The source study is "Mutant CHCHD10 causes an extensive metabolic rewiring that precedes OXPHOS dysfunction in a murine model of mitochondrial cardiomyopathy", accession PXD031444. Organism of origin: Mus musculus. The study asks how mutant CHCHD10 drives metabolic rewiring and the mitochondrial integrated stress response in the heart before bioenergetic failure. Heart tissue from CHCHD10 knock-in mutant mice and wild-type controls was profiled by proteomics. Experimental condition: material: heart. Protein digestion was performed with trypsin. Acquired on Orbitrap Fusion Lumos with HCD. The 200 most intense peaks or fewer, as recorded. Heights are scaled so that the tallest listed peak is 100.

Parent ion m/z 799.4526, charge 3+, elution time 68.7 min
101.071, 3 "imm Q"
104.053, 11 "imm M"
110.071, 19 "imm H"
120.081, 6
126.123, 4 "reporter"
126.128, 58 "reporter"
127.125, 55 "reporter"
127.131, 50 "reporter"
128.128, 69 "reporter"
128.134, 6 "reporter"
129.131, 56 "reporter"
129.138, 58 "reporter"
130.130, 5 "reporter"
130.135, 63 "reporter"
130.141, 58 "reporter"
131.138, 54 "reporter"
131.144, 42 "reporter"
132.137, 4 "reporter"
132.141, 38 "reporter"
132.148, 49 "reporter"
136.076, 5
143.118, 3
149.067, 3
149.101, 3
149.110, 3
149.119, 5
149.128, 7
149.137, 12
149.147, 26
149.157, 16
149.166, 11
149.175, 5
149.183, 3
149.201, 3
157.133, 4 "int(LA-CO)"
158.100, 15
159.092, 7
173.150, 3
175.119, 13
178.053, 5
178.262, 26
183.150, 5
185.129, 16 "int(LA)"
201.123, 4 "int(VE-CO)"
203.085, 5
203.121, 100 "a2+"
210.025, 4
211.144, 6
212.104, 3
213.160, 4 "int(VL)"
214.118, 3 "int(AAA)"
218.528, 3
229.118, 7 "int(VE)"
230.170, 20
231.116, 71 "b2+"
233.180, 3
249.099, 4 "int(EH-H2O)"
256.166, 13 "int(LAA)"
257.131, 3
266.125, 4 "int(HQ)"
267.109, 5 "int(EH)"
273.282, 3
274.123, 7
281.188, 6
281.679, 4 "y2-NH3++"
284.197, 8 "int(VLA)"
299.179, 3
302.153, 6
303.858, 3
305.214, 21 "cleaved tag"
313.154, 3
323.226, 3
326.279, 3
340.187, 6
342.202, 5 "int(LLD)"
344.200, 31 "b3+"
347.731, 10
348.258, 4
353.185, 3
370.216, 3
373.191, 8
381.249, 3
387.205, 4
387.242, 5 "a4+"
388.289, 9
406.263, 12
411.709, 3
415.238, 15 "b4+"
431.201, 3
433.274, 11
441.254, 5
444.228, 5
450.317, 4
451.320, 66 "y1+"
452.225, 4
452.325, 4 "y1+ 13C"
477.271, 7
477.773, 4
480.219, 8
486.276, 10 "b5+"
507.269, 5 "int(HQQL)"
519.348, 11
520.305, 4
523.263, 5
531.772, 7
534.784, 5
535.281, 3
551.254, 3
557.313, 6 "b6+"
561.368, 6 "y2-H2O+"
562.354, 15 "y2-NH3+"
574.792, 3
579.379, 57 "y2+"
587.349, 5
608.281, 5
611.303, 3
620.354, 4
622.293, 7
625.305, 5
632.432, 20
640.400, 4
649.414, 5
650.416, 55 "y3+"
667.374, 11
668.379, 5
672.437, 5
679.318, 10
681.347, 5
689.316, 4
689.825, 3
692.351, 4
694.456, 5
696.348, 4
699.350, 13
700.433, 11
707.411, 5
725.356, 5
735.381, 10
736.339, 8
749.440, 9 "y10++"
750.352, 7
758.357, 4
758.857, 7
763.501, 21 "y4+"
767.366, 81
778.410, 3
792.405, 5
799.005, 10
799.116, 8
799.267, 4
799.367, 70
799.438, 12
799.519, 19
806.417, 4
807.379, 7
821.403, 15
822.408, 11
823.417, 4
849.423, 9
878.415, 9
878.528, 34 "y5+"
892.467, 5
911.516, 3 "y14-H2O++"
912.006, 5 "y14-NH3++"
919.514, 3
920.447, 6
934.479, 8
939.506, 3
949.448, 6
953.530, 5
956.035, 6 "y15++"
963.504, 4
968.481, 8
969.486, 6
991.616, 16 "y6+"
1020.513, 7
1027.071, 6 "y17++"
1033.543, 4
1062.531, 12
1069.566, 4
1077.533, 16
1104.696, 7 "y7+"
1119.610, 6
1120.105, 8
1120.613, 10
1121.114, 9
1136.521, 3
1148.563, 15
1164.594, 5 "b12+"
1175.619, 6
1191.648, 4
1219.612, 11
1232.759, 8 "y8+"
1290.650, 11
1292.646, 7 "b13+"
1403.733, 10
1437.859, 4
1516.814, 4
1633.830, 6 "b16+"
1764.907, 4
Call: MVLAAAGGVEHQQLLDLAQK[TMTpro] [very high, 99%]
Mass error: +5.9 ppm; Matched intensity: 56%; Bonds covered: 14 of 19; From protein: Cytochrome b-c1 complex subunit 1, mitochondrial (Uqcrc1, Q9CZ13); Location: 229-248; Taxon: Mus musculus; Measured neutral mass: 2395.336 Da